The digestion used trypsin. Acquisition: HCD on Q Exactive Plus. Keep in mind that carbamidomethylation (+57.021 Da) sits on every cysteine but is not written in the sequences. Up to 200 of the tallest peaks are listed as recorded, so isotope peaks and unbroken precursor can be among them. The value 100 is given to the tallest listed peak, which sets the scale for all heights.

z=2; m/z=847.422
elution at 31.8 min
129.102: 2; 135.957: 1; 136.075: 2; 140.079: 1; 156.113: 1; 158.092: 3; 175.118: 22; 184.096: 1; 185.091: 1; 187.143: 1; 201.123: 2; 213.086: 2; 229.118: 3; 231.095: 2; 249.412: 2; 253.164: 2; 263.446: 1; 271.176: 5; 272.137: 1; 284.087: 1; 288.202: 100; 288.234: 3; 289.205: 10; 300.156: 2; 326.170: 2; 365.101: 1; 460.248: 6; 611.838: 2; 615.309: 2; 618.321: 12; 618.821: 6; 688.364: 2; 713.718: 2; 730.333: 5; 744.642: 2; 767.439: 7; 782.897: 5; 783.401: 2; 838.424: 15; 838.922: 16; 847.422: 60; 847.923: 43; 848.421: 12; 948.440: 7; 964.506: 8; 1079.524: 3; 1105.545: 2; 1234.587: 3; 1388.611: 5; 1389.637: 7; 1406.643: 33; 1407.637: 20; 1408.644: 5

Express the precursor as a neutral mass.
Using (m/z − 1.00728) × 2, the mass is 1692.829 Da.

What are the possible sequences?
ETIDRDYLVEGDLR - firm

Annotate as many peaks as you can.
288.202	y2
847.422	prec++
847.923	prec++ isotope
1406.643	b12
175.118	y1
1407.637	b12 isotope
838.922	prec-H2O++ isotope
838.424	prec-H2O++
848.421	prec++ 2nd isotope
618.321	y10++
289.205	y2 isotope
964.506	y8
460.248	y4
618.821	y10++ isotope
271.176	y2-NH3
1408.644	b12 2nd isotope
1388.611	b12-H2O
730.333	b6
782.897	y13++
229.118	ID internal
158.092	y1-NH3
1234.587	b10
1079.524	y9
688.364	y6
615.309	b5
201.123	ID-CO internal
1105.545	b9
326.170	b3-H2O
783.401	y13++ isotope
213.086	b2-H2O
136.075	Imm-Y
231.095	b2

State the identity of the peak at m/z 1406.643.
The signal at m/z 1406.643 corresponds to b12, namely the first 12 residues (ETIDRDYLVEGD), charge 1+.

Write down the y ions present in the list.
y1, y2, y4, y6, y8, y9, y10 and y13.

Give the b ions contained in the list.
b2, b5, b6, b9, b10 and b12.

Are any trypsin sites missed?
1, located after R5.